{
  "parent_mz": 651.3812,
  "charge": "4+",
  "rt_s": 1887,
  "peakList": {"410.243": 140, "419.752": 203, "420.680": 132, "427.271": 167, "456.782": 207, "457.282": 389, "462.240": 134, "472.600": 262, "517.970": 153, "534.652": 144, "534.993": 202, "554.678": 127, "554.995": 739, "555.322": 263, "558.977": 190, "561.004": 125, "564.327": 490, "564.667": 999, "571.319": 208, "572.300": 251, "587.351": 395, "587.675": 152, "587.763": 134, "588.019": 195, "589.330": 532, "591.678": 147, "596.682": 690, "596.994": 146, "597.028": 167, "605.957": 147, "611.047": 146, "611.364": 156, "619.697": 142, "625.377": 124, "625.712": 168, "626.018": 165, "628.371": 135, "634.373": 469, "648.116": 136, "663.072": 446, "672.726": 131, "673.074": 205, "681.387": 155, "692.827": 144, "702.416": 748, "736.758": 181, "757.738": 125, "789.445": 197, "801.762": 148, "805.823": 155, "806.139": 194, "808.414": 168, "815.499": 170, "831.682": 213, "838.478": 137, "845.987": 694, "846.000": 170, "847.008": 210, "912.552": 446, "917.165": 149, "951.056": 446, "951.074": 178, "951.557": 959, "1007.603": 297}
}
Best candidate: ADLKFRIKQKGEYLPLLQGKSLG
Certainty: 90%
Mods: none | Formula: C120H200N32O32 | Calculated monoisotopic mass: 2601.5006 Da | Precursor error: -1.9 ppm | Matched intensity: 41% | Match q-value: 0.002 | From protein: Ornithine transcarbamylase, mitochondrial (Otc, P11725) | Residues: 61-83 | Taxon: Mus musculus | Residues the ladder does not order: A1-Y13, Q18-G23
What each peak is: b4-H2O = 410.243, y9++ = 456.782, b14+++ = 564.327, y6-H2O = 571.319, y6-NH3 = 572.300, y6 = 589.330, b15+++ = 596.682, b16+++ = 634.373, y7 = 702.416, b13++ = 789.445, y8 = 815.499, b14++ = 845.987, y9 = 912.552, b16++ = 951.056, b16++ iso1 = 951.557, b17++ = 1007.603

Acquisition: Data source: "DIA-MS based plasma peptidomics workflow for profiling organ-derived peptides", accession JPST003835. The specimen is from Mus musculus. Sample conditions: material: liver; extract: endogenous peptide extract. No protease was used to prepare these peptides. Data acquired on timsTOF HT.